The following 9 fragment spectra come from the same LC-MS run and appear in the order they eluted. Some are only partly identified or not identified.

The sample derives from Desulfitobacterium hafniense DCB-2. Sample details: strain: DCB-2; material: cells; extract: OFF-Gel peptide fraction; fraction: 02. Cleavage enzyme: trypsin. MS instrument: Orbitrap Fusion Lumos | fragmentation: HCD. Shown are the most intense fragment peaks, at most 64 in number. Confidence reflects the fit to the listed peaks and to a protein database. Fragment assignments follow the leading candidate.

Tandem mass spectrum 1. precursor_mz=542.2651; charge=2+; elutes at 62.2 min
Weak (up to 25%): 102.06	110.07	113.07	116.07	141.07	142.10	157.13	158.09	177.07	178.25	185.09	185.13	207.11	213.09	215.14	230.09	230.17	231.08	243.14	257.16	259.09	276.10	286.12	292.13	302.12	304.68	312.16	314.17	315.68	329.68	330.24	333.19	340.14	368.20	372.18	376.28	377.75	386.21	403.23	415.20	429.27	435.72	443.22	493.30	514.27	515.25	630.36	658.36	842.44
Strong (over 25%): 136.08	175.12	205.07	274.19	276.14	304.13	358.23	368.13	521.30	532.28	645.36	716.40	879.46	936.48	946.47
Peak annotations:
  175.12 y1 +R
  274.19 y2 +V
  403.23 y3 +E
  532.28 y4 +E
  645.36 y5 +L
  716.40 y6 +A
  879.46 y7 +Y
  936.48 y8 +G
  205.07 b2 +M(ox)G
  368.13 b3 +Y
  158.09 y1-NH3
  257.16 y2-NH3
  386.21 y3-NH3
  514.27 y4-H2O
  515.25 y4-NH3
  141.07 b2-CH4SO
  304.13 b3-CH4SO
  177.07 a2
  340.14 a3
  157.13 AL-CO internal
  185.13 AL internal
  215.14 LE-CO internal
  243.14 LE internal
  259.09 EE internal
  292.13 GYA internal
  314.17 ALE internal
  372.18 LEE internal
  443.22 ALEE internal
  102.06 imm. E
  136.08 imm. Y
Peptide matches:
#1 M(ox)GYALEEVR (99%)
Modified residues: oxidation on M1
Precursor mass error: +8.3 ppm
Bond coverage: 8 of 8
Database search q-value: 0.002
Source protein: Large ribosomal subunit protein uL10 (rplJ, B8G1V2)

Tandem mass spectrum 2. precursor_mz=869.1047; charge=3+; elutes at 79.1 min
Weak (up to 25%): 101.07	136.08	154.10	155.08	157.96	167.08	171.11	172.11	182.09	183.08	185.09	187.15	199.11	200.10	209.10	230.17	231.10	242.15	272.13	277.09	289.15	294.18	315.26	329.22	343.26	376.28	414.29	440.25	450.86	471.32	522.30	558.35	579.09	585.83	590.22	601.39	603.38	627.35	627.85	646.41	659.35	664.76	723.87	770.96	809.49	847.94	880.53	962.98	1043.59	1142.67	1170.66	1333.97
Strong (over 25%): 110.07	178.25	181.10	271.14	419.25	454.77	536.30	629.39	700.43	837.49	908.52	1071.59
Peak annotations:
  289.15 y3 +QAA
  343.26 b1 +(tmt)-I
  414.29 b2 +A
  471.32 b3 +G
  558.35 b4 +S
  629.39 b5 +A
  700.43 b6 +A
  837.49 b7 +H
  419.25 b7^2
  908.52 b8 +A
  454.77 b8^2
  1071.59 b9 +Y
  536.30 b9^2
  1170.66 b10 +V
  585.83 b10^2
  659.35 b11^2 +M(ox)
  723.87 b12^2 +E
  271.14 y3-H2O
  272.13 y3-NH3
  315.26 a1
  601.39 a5
  809.49 a7
  880.53 a8
  1043.59 a9
  1142.67 a10
  171.11 PT-CO internal
  172.11 QA-CO internal
  181.10 PT-H2O internal
  199.11 PT internal
  200.10 QA internal
  209.10 AH internal
  231.10 TE internal
  242.15 IQ internal
  277.09 M(ox)E internal
  440.25 PTIQ internal
  101.07 imm. Q
  110.07 imm. H
  136.08 imm. Y
  230.17 intact tag
Peptide matches:
#1 (tmt)-IAGSAAHAYVM(ox)ENGGTTEPTIQAA (99%)
Modified residues: a TMT 6/10/11-plex tag on the N-terminus and oxidation on M11
Precursor mass error: +8.8 ppm
Bond coverage: 13 of 23
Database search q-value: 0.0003
Source protein: Urocanate reductase (Dhaf_4309, B8FUP4)
Specificity: one end was not made by the enzyme

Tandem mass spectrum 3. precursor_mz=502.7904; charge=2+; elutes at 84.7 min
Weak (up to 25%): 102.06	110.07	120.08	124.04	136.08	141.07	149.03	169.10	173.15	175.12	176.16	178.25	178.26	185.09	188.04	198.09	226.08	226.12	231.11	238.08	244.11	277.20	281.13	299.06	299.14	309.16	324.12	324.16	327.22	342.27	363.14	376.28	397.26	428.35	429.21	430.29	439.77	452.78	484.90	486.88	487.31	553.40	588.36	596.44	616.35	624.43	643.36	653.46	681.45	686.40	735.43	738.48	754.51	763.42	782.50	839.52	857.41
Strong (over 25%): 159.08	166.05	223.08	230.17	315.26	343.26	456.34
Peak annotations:
  166.05 y1 +M(ox)
  223.08 y2 +G
  324.12 y3 +T
  343.26 b1 +(tmt)-L
  456.34 b2 +I
  553.40 b3 +P
  624.43 b4 +A
  681.45 b5 +G
  782.50 b6 +T
  839.52 b7 +G
  102.06 y1-CH4SO
  159.08 y2-CH4SO
  363.14 y4-H2O
  315.26 a1
  428.35 a2
  596.44 a4
  653.46 a5
  754.51 a6
  169.10 PA internal
  226.12 PAG internal
  230.17 intact tag
Peptide matches:
#1 (tmt)-LIPAGTGM(ox) (99%)
Modified residues: a TMT 6/10/11-plex tag on the N-terminus and oxidation on M8
Precursor mass error: +8.7 ppm
Bond coverage: 7 of 7
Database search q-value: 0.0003
Source protein: DNA-directed RNA polymerase subunit beta' (rpoC, Q250N9)
Specificity: one end was not made by the enzyme

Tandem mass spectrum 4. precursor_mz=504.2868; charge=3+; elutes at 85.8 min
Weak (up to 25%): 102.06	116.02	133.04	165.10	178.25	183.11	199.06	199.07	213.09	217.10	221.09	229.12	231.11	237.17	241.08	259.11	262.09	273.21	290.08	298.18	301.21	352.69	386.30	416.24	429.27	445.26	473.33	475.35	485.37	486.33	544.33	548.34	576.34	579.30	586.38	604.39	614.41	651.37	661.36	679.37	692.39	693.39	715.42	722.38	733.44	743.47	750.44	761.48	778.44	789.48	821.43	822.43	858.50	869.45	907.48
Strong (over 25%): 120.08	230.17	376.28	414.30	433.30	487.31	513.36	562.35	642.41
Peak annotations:
  376.28 y1 +K(tmt)
  433.30 y2 +G
  562.35 y3 +E
  722.38 y4 +C(cam)
  869.45 y5 +F
  301.21 b1 +(tmt)-A
  414.30 b2 +I
  513.36 b3 +V
  642.41 b4 +E
  789.48 b5 +F
  544.33 y3-H2O
  352.69 y4-H2O^2
  273.21 a1
  386.30 a2
  485.37 a3
  614.41 a4
  761.48 a5
  229.12 VE internal
  262.09 C(cam)E-CO internal
  290.08 C(cam)E internal
  102.06 imm. E
  120.08 imm. F
  133.04 imm. C(cam)
  230.17 intact tag
Peptide matches:
#1 (tmt)-AIVEFC(cam)EGK(tmt) (99%)
Modified residues: a TMT 6/10/11-plex tag on the N-terminus, carbamidomethylation on C6 and a TMT 6/10/11-plex tag on K9
Precursor mass error: +7.8 ppm
Bond coverage: 8 of 8
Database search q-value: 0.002
Source protein: Uncharacterized protein (Dhaf_3720, B8FRH6)
Specificity: one end was not made by the enzyme

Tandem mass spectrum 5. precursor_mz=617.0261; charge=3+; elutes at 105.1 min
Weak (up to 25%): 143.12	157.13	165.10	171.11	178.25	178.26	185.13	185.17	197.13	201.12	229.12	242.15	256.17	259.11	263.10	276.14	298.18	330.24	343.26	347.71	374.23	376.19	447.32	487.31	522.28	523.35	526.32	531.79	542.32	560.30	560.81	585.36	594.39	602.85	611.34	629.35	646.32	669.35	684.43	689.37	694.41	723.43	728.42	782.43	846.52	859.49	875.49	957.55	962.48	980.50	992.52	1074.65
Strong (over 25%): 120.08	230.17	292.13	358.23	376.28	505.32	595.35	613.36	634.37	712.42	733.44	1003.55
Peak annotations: no assignments
Peptide matches: not identified

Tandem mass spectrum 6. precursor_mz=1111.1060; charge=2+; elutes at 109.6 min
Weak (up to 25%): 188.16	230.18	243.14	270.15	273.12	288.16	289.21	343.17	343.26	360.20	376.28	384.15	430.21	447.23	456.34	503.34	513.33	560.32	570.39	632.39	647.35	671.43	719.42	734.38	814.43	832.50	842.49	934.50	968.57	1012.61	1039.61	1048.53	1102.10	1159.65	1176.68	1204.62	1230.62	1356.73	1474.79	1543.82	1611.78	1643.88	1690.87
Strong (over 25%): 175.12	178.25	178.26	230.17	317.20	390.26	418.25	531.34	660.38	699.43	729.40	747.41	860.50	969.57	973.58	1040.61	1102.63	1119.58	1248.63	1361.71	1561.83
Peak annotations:
  175.12 y1 +R
  360.20 y3 +GQ
  447.23 y4 +S
  560.32 y5 +L
  647.35 y6 +S
  734.38 y7 +S
  934.50 y9 +SL
  1119.58 y11 +GQ
  1248.63 y12 +E
  1361.71 y13 +L
  1474.79 y14 +L
  1561.83 y15 +S
  1690.87 y16 +E
  317.20 b1 +(tmt)-S
  418.25 b2 +T
  531.34 b3 +I
  660.38 b4 +E
  747.41 b5 +S
  860.50 b6 +L
  973.58 b7 +L
  1102.63 b8 +E
  1159.65 b9 +G
  343.17 y3-NH3
  430.21 y4-NH3
  1230.62 y12-H2O
  1543.82 y15-H2O
  513.33 b3-H2O
  729.40 b5-H2O
  842.49 b6-H2O
  1356.73 b11-H2O
  1643.88 b14-H2O
  289.21 a1
  390.26 a2
  503.34 a3
  632.39 a4
  719.42 a5
  832.50 a6
  1102.10 precursor-H2O^2
  243.14 IE internal
  270.15 SLS-H2O internal
  273.12 GQS internal
  288.16 SLS internal
  230.17 intact tag
Peptide matches:
#1 (tmt)-STIESLLEGQSLSSLSGQR (99%)
Modified residues: a TMT 6/10/11-plex tag on the N-terminus
Precursor mass error: +7.8 ppm
Bond coverage: 16 of 18
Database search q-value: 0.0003
Source protein: Cell division protein (Dhaf_2994, B8FYU4)
Specificity: one end was not made by the enzyme

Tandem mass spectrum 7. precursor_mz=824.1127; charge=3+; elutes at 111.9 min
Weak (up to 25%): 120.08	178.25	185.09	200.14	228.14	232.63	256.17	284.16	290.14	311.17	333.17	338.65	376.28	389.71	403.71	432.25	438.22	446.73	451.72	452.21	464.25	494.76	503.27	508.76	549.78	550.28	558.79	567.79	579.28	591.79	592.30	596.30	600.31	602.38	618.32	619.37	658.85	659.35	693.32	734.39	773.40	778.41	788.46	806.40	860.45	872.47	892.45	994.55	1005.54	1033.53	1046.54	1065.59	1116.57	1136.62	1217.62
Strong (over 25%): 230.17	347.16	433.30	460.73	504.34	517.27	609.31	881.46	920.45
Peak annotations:
  376.28 y1 +K(tmt)
  433.30 y2 +G
  504.34 y3 +A
  619.37 y4 +D
  734.39 y5 +D
  881.46 y6 +F
  994.55 y7 +L
  1065.59 y8 +A
  1136.62 y9 +A
  464.25 b2 +(tmt)-D(-h2o)H
  232.63 b2^2
  579.28 b3 +D
  290.14 b3^2
  693.32 b4 +N
  347.16 b4^2
  806.40 b5 +L
  403.71 b5^2
  920.45 b6 +N
  460.73 b6^2
  1033.53 b7 +I
  517.27 b7^2
  567.79 b8^2 +T
  618.32 b9^2 +T
  338.65 b4-NH3^2
  451.72 b6-H2O^2
  452.21 b6-NH3^2
  508.76 b7-NH3^2
  1116.57 b8-H2O
  558.79 b8-H2O^2
  1217.62 b9-H2O
  609.31 b9-H2O^2
  658.85 b10-H2O^2
  860.45 b14-NH3^2
  778.41 a5
  892.45 a6
  1005.54 a7
  200.14 NL-CO internal
  228.14 NL internal
  256.17 AAL internal
  120.08 imm. F
  230.17 intact tag
  659.35 b10-H2O^2 M+1
Peptide matches:
#1 (tmt)-D(-h2o)HDNLNITTVAALFDDAGK(tmt) (85%)
Modified residues: a TMT 6/10/11-plex tag on the N-terminus, dehydration on D1 and a TMT 6/10/11-plex tag on K19
Precursor mass error: +10.4 ppm
Bond coverage: 17 of 18
Source protein: Peptidoglycan-binding LysM (Dhaf_2242, B8FSR2)

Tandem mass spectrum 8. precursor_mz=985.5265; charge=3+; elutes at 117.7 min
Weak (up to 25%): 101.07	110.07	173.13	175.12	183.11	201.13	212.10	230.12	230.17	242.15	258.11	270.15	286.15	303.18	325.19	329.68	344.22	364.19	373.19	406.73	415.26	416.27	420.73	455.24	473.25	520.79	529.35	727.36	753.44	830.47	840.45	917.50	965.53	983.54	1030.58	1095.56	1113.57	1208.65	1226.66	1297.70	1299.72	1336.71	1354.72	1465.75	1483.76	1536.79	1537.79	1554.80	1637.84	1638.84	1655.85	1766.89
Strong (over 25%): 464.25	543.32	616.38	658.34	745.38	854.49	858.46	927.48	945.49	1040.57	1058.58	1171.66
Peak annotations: no assignments
Peptide matches: no peptide assigned

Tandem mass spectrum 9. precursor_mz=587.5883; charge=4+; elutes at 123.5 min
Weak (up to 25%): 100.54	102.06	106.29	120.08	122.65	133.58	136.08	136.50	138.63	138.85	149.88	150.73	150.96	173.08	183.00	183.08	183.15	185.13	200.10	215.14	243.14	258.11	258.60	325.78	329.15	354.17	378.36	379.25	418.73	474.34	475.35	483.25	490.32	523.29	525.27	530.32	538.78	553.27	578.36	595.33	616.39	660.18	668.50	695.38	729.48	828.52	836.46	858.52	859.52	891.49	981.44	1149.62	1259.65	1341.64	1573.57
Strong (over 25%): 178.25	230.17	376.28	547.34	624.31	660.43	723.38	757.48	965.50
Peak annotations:
  376.28 y1 +K(tmt)
  490.32 y2 +N
  547.34 y3 +G
  660.43 y4 +I
  757.48 y5 +P
  379.25 y5^2
  828.52 y6 +A
  553.27 b2 +(tmt)-C(cam)Y
  624.31 b3 +A
  723.38 b4 +V
  836.46 b5 +L
  965.50 b6 +E
  1149.62 b8 +LA
  530.32 y3-NH3
  525.27 a2
  695.38 a4
  185.13 LA internal
  200.10 AQ internal
  215.14 LE-CO internal
  243.14 LE internal
  258.11 QE internal
  329.15 AQE internal
  102.06 imm. E
  136.08 imm. Y
  230.17 intact tag
Peptide matches:
#1 (tmt)-C(cam)YAVLELAQELAPIGNK(tmt) (99%)
Modified residues: a TMT 6/10/11-plex tag on the N-terminus, carbamidomethylation on C1 and a TMT 6/10/11-plex tag on K17
Precursor mass error: +9.3 ppm
Bond coverage: 12 of 16
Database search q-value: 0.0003
Source protein: Formiminotransferase-cyclodeaminase (Dhaf_3495, B8FQ52)
Specificity: one end was not made by the enzyme